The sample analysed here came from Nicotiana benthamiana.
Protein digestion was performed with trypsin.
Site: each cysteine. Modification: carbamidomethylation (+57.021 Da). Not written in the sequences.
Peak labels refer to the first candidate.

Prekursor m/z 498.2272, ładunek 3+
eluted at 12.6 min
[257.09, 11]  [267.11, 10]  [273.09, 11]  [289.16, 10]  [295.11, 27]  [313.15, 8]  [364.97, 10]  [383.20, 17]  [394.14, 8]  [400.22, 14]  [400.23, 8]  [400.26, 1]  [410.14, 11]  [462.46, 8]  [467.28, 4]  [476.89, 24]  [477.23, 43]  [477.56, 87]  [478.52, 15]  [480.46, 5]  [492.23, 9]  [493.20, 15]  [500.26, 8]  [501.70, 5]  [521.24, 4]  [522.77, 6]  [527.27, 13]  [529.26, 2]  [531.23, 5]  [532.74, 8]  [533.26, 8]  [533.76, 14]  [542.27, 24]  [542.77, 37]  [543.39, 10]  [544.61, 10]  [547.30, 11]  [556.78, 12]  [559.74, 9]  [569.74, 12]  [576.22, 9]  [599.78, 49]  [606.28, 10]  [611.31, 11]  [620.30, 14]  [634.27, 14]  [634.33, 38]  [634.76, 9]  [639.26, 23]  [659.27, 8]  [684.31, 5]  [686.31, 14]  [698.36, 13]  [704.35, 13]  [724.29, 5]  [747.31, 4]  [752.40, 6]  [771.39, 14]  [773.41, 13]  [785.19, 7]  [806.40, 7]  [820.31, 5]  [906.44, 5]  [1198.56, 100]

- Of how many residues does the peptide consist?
  A total of 12 residues.

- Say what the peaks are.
  400.23 y3+ | 547.30 y4+ | 634.33 y5+ | 771.39 y6+ | 542.27 y9++ | 1198.56 y10+ | 599.78 y10++ | 295.11 b2+ | 410.14 b3+ | 383.20 y3-NH3+ | 533.26 y9-H2O++ | 533.76 y9-NH3++ | 576.22 b5-H2O+ | 267.11 a2+ | 476.89 precursor-CH4SO+++ | 684.31 internal PSQHSF

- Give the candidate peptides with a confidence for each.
  M(+15.99)FDPSQHSFPQR (99%)

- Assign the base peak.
  Ion y10+ is the peak at m/z 1198.56: the last 10 residues (DPSQHSFPQR), charge 1+.

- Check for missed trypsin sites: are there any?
  There are none.

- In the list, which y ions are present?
  y3, y4, y5, y6, y9 and y10.